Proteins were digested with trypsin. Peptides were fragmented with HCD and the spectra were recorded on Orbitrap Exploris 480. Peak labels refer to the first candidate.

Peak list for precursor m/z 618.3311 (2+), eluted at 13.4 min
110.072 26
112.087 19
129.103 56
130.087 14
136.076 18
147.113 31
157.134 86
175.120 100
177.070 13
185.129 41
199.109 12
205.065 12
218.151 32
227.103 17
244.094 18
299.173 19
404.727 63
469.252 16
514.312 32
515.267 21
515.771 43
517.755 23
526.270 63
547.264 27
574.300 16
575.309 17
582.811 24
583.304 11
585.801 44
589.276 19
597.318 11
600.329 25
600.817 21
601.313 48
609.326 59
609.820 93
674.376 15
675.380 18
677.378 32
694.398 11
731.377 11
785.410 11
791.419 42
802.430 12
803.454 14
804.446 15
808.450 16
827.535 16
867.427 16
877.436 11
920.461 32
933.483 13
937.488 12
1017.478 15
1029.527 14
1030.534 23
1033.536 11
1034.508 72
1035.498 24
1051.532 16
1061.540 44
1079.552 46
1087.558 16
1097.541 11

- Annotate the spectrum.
  y1+ +R 175.120 | y5+ 694.398 | y6+ +N 808.450 | y6++ 404.727 | y7+ +E 937.488 | y7++ 469.252 | y8+ +N 1051.532 | y8++ 526.270 | y9++ +L 582.811 | b2+ +AL 185.129 | b3+ +N 299.173 | b9+ 1061.540 | y4-NH3+ 514.312 | y5-NH3+ 677.378 | y6-NH3+ 791.419 | y7-NH3+ 920.461 | y8-NH3+ 1034.508 | y8-NH3++ 517.755 | y9-NH3++ 574.300 | a2+ 157.134 | parent-H2O++ 609.326 | parent-NH3++ 609.820 | internal NE 244.094 | Imm-R-NH3 112.087 | Imm-Y 136.076

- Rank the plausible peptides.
  ALNENYSIRR (confidence 99%)

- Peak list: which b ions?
  b2, b3 and b9.

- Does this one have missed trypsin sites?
  1 skipped, after R9.

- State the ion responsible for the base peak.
  m/z 175.120 corresponds to y1+, i.e. the last residue (R), charge 1+.